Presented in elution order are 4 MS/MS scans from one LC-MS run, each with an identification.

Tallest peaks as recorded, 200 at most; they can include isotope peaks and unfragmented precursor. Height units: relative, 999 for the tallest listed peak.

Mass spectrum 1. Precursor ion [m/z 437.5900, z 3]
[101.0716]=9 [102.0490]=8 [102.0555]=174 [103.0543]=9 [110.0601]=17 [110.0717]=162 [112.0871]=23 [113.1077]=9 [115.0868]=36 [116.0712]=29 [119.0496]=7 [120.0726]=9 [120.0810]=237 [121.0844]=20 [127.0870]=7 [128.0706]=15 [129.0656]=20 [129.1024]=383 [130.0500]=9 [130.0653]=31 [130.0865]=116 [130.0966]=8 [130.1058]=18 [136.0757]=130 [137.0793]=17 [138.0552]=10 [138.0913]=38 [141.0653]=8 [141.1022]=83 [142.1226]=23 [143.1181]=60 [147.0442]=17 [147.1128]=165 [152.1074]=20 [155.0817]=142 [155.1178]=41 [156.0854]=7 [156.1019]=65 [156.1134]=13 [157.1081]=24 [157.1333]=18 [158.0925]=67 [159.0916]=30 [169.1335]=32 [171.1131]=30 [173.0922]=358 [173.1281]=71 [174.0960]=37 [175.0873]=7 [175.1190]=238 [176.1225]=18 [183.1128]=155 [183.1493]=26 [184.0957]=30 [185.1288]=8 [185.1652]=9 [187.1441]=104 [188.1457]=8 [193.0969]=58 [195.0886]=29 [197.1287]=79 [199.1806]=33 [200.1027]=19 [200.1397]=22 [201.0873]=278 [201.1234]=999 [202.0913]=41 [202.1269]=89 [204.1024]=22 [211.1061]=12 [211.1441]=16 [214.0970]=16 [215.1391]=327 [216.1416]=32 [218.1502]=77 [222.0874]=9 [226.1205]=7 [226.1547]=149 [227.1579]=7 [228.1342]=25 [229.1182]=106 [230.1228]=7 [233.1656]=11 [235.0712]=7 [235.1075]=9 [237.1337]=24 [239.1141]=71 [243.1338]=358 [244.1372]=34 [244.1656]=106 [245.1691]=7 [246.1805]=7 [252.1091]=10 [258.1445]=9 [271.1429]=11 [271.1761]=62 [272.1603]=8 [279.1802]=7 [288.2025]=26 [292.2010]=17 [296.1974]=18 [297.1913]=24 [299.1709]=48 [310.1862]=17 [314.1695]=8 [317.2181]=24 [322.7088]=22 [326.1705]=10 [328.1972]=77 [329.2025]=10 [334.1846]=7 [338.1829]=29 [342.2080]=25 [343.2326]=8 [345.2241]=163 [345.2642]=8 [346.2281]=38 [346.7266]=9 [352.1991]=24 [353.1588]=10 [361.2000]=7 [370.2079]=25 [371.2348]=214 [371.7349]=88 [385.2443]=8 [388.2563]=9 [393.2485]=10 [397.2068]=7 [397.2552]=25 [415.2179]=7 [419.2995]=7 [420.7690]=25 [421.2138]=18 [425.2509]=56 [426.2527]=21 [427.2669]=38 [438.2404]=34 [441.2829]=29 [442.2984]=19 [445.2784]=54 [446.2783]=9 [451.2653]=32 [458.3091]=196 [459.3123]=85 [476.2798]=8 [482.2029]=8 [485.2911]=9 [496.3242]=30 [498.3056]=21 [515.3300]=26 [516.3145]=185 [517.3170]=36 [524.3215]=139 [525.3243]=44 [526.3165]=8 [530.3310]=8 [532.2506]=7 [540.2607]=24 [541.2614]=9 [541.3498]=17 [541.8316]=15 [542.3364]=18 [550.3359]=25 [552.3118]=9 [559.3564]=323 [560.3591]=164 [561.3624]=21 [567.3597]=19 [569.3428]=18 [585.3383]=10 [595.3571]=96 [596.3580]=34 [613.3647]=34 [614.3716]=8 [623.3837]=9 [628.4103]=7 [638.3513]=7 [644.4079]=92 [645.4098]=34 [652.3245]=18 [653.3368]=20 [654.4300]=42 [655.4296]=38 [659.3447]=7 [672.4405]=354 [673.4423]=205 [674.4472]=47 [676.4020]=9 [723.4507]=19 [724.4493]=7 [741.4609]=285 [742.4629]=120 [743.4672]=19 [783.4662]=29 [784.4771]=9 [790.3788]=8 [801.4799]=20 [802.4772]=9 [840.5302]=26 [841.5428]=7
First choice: DLLEVPKAGAVAK, 90%
Identified fragments:
mz,ion
102.0555,imm. E
129.1024,y1-H2O
130.0865,y1-NH3
147.1128,y1
200.1027,int AGA
200.1397,y2-H2O
201.1234,a2
202.1269,a2 13C
211.1061,b2-H2O
218.1502,y2
228.1342,int GAV
229.1182,b2
230.1228,b2 13C
297.1913,int PKA
299.1709,int AGAV
317.2181,y3
322.7088,y7++
326.1705,int EVP
328.1972,int KAGA
329.2025,int KAGA 13C
371.2348,y8++
371.7349,y8++ 13C
388.2563,y4
420.7690,y9++
425.2509,int PKAGA
426.2527,int PKAGA 13C
445.2784,y5
446.2783,y5 13C
476.2798,y10-H2O++
485.2911,y10++
516.3145,y6
517.3170,y6 13C
524.3215,int PKAGAV
525.3243,int PKAGAV 13C
541.8316,y11++
542.3364,y11++ 13C
644.4079,y7
645.4098,y7 13C
741.4609,y8
742.4629,y8 13C
743.4672,y8 13C2
840.5302,y9

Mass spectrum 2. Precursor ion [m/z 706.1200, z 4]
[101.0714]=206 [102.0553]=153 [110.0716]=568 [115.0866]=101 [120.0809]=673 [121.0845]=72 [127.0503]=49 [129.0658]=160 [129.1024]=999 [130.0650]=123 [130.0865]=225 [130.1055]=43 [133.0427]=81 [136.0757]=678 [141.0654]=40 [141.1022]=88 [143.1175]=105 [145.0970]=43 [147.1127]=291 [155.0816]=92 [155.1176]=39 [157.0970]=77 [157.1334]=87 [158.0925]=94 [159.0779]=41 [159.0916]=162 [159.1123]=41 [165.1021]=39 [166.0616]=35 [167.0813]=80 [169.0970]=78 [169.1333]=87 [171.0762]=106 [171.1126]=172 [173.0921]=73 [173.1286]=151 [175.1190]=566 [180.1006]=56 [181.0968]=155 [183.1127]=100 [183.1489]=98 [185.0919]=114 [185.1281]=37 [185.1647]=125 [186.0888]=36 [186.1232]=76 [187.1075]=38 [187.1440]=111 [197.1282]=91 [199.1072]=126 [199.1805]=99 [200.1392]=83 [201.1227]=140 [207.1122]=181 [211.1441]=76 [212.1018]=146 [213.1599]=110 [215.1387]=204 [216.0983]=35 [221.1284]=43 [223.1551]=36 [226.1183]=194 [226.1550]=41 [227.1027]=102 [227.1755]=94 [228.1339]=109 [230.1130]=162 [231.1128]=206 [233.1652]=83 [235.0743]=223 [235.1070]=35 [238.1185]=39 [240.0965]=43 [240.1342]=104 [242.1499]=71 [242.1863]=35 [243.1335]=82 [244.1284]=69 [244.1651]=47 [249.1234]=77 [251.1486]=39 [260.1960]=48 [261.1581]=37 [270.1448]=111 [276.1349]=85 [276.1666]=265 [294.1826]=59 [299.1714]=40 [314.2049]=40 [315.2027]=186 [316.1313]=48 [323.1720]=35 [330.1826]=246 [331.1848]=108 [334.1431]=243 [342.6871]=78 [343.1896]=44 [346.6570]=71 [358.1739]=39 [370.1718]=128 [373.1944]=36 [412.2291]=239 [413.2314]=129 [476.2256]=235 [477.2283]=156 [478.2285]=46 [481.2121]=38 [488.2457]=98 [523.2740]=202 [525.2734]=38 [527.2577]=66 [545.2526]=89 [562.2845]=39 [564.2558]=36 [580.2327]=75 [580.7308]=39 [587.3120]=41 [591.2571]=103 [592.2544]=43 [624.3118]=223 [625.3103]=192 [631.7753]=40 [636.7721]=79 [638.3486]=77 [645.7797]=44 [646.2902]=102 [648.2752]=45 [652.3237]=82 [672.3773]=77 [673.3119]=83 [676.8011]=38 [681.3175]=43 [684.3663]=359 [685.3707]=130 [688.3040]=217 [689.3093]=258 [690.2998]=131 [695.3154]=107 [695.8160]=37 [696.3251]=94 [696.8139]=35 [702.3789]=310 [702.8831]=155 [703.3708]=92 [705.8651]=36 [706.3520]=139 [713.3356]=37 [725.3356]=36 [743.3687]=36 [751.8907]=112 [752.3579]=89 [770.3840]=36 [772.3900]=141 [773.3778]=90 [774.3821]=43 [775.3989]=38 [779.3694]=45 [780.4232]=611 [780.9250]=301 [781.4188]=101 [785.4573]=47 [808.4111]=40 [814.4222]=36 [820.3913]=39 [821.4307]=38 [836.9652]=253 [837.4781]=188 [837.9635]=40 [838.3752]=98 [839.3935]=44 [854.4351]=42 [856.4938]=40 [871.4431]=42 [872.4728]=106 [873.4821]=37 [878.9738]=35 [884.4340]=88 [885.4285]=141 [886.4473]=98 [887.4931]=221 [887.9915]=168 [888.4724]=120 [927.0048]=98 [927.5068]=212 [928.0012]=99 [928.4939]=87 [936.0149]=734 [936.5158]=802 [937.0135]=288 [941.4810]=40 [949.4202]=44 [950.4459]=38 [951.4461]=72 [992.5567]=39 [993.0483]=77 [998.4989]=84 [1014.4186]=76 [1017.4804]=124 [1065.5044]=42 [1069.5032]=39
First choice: M[Oxidation]SVFQTQLPTLGVGALKPREEPNHR, 90%
Identified fragments:
mz,ion
101.0714,imm. Q
102.0553,imm. E
110.0716,imm. H
120.0809,imm. F
121.0845,imm. F 13C
158.0925,y1-NH3
171.0762,b2-CH4SO
175.1190,y1
228.1339,int VGA
235.0743,b2
242.1499,int GAL
270.1448,b3-CH4SO
316.1313,b3-H2O
334.1431,b3
358.1739,int QTQ
481.2121,b4
523.2740,y4
591.2571,b5-H2O
638.3486,y10++
702.3789,y12++
702.8831,y12++ 13C
774.3821,b7-CH4SO
780.4232,y14++
780.9250,y14++ 13C
836.9652,y15++
838.3752,b7
878.9738,y16-NH3++
887.4931,y16++
887.9915,y16++ 13C
927.0048,y17-H2O++
927.5068,y17-NH3++
928.0012,y17-NH3++ 13C
936.0149,y17++
936.5158,y17++ 13C
937.0135,y17++ 13C2
992.5567,y18++
1017.4804,y8-NH3

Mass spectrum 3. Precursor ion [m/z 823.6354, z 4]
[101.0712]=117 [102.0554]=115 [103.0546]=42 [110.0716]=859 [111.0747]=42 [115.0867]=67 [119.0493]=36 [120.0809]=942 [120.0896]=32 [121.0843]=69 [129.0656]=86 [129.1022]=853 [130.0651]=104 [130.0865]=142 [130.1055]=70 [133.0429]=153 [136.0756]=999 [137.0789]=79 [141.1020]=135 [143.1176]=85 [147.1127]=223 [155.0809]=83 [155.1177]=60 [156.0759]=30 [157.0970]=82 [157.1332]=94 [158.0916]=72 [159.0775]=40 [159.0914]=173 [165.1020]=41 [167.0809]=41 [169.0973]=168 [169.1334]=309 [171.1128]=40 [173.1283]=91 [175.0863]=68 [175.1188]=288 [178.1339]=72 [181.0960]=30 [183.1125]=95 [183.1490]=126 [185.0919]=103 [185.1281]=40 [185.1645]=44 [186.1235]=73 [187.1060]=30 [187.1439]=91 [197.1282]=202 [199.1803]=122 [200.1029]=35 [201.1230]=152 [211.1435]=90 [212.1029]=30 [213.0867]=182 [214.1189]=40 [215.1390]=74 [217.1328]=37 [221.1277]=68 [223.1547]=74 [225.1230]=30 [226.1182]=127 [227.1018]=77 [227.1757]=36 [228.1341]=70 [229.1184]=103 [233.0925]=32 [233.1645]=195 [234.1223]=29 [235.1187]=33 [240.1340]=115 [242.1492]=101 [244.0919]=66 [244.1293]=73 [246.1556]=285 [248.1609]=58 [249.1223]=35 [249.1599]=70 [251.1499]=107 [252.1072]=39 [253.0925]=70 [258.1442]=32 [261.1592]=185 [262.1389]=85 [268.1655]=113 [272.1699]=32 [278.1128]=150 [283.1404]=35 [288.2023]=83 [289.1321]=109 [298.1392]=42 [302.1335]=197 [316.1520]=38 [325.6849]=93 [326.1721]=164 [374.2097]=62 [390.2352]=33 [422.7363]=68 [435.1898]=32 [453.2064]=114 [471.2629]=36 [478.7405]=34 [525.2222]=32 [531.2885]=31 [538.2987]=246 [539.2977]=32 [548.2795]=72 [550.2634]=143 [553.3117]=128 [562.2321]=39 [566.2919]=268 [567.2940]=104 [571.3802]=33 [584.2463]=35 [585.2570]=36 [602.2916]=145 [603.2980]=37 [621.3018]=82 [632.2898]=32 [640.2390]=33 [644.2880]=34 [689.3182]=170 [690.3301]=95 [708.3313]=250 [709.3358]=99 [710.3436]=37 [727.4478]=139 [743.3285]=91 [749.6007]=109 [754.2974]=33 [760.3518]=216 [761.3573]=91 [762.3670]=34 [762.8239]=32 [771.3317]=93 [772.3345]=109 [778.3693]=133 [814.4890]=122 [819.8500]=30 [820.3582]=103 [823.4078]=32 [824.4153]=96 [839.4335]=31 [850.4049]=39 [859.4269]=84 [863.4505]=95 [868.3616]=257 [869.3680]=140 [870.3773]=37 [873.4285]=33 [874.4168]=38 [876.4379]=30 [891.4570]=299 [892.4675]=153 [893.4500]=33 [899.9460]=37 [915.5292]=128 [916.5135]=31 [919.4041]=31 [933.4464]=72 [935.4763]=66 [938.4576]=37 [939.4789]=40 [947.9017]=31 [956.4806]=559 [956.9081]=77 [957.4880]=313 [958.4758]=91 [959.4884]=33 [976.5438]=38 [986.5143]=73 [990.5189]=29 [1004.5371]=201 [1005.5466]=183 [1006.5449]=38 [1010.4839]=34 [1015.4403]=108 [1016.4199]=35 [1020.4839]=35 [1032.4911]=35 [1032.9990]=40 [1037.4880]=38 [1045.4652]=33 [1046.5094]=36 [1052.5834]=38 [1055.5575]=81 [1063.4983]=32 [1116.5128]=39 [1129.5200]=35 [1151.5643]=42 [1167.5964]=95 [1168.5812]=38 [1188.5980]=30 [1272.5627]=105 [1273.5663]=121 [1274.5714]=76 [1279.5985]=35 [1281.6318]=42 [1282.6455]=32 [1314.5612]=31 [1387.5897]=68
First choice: LDSLHPDLIYNVSWNHN[Deamidated]GSLFC[Carbamidomethyl]SAC[Carbamidomethyl]KDK, 95%
Identified fragments:
mz,ion
110.0716,imm. H
111.0747,imm. H 13C
120.0809,imm. F
121.0843,imm. F 13C
129.1022,y1-H2O
130.0865,y1-NH3
130.1055,y1-H2O 13C
133.0429,imm. C(cam)
136.0756,imm. Y
137.0789,imm. Y 13C
147.1127,y1
159.0914,imm. W
187.1060,y3-NH3++
201.1230,a2
229.1184,b2
240.1340,int GSL-H2O
244.1293,y2-H2O
258.1442,int GSL
262.1389,y2
298.1392,b3-H2O
316.1520,b3
326.1721,int PDL
390.2352,y3
453.2064,int DSLH
525.2222,int SWNH
538.2987,a5
539.2977,a5 13C
548.2795,b5-H2O
550.2634,y4
566.2919,b5
567.2940,b5 13C
621.3018,y5
690.3301,y6-H2O
708.3313,y6
709.3358,y6 13C
710.3436,y6 13C2
760.3518,b7-H2O
761.3573,b7-H2O 13C
762.3670,b7-H2O 13C2
762.8239,y13++
778.3693,b7
819.8500,y14++
868.3616,y7
869.3680,y7 13C
870.3773,y7 13C2
891.4570,b8
892.4675,b8 13C
947.9017,y16-NH3++
976.5438,a9
986.5143,b9-H2O
1004.5371,b9
1005.5466,b9 13C
1006.5449,b9 13C2
1010.4839,b17++
1015.4403,y8
1167.5964,b10
1272.5627,y11
1273.5663,y11 13C
1274.5714,y11 13C2
1281.6318,b11
1282.6455,b11 13C
1387.5897,y12

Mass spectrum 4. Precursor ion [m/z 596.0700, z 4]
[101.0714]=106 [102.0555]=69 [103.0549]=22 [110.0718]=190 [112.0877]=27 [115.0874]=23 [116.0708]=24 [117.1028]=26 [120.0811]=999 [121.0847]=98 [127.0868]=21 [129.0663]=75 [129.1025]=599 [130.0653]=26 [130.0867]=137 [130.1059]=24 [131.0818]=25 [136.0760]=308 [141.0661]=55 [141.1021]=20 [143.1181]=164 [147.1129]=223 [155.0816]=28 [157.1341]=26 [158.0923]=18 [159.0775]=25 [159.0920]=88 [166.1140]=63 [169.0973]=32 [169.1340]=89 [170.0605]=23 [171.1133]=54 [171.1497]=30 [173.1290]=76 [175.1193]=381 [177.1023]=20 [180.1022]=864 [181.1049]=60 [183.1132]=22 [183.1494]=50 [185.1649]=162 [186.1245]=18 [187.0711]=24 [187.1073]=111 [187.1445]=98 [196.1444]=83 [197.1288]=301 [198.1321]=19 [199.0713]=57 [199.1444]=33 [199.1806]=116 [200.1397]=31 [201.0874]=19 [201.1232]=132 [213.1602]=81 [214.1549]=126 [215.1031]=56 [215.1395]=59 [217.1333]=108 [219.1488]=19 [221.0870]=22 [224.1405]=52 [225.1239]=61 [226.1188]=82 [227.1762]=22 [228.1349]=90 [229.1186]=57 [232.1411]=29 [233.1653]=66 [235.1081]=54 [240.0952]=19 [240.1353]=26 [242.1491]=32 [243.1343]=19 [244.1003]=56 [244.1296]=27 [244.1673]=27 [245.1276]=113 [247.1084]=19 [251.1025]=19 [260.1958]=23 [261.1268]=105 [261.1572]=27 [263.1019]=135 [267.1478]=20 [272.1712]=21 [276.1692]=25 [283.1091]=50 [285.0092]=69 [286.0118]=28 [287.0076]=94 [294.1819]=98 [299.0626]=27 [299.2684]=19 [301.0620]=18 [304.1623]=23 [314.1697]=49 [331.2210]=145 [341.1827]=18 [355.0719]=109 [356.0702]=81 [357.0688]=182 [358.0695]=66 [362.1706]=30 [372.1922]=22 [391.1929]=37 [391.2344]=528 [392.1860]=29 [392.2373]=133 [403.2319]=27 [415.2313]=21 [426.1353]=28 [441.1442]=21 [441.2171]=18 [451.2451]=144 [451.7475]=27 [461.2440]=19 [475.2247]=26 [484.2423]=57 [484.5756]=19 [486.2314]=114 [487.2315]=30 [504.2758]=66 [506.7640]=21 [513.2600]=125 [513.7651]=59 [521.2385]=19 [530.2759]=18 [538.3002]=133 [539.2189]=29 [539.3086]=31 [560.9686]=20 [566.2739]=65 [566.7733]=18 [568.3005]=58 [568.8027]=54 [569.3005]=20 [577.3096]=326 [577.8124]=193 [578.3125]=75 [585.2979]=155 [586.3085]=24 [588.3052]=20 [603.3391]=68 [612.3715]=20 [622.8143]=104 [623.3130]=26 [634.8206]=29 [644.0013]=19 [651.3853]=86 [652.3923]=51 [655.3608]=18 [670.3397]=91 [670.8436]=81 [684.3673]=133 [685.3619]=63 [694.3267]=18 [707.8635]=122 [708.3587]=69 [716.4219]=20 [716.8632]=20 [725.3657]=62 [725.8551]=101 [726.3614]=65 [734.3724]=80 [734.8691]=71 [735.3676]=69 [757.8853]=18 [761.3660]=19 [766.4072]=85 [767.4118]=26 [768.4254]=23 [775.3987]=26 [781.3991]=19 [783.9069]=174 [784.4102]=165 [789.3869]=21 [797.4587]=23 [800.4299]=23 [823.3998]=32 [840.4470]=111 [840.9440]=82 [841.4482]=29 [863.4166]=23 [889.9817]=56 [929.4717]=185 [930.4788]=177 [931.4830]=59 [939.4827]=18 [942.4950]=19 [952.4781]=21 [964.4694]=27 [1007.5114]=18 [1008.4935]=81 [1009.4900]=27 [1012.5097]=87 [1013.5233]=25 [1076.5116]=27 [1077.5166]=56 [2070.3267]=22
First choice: QLFDVVIVQADKPSFFTDRR, 99%
Identified fragments:
mz,ion
101.0714,a1
112.0877,imm. R-NH3
120.0811,imm. F
121.0847,imm. F 13C
158.0923,y1-NH3
166.1140,y2++
175.1193,y1
214.1549,a2
224.1405,b2-H2O
225.1239,b2-NH3
242.1491,b2
314.1697,int DVV
331.2210,y2
341.1827,int DKP
362.1706,int FDV
372.1922,b3-NH3
486.2314,b4-H2O
487.2315,b4-H2O 13C
513.2600,y8++
513.7651,y8++ 13C
530.2759,y4-NH3
568.3005,y9-H2O++
568.8027,y9-H2O++ 13C
569.3005,y9-H2O++ 13C2
577.3096,y9++
577.8124,y9++ 13C
578.3125,y9++ 13C2
585.2979,b5-H2O
634.8206,y10++
670.3397,y11++
670.8436,y11++ 13C
684.3673,b6-H2O
685.3619,b6-NH3
725.3657,y12-H2O++
725.8551,y12-NH3++
726.3614,y12-NH3++ 13C
734.3724,y12++
734.8691,y12++ 13C
735.3676,y12++ 13C2
775.3987,y13-NH3++
783.9069,y13++
784.4102,y13++ 13C
797.4587,b7-H2O
840.4470,y14++
840.9440,y14++ 13C
841.4482,y14++ 13C2
889.9817,y15++
1007.5114,y8-H2O
1008.4935,y8-NH3
1009.4900,y8-NH3 13C

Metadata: Sample: Homo sapiens. Sample details: material: fibroblast cells; treatment: interleukin 1-beta; extract: nuclear protein fraction; method: data-dependent LC-MS/MS, Q Exactive, label-free. Proteolytic enzyme: trypsin. Precursor fragmentation: HCD.